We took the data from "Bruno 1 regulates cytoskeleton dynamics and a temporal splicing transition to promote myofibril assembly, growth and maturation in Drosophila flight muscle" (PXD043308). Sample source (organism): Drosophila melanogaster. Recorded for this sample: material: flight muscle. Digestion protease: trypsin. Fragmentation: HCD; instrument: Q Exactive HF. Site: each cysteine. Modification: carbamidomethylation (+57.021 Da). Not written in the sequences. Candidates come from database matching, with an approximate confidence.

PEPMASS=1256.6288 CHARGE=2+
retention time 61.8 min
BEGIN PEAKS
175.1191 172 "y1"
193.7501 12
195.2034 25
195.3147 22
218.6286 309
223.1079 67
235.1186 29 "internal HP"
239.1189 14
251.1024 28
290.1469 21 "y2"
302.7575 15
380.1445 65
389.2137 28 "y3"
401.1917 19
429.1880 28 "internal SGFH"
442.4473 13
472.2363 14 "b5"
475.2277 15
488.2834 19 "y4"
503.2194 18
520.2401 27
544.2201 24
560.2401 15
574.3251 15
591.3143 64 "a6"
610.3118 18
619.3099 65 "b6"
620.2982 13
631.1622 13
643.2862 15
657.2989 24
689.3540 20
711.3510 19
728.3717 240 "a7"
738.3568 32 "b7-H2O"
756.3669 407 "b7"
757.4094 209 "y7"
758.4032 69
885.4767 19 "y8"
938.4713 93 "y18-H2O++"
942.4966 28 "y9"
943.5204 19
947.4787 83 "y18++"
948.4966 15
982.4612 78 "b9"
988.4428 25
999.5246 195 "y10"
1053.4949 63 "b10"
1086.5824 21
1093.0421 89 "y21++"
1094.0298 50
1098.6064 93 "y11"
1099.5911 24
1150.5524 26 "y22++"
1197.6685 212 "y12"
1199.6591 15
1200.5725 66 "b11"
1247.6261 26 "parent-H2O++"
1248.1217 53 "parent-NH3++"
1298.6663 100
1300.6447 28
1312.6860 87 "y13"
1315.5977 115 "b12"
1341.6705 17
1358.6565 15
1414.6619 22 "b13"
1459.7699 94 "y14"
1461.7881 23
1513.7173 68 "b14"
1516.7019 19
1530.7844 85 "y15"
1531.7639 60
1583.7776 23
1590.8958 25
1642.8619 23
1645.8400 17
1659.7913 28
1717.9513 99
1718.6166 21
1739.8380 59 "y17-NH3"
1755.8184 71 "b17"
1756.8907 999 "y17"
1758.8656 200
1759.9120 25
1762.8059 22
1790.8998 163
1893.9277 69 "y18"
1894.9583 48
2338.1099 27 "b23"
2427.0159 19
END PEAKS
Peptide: LVDSGFHPEAFDVVGGQPTAVVDR (prob. 99%)
Calculated monoisotopic mass: 2511.2394 Da; Precursor mass error: +1.5 ppm; Matched intensity: 67%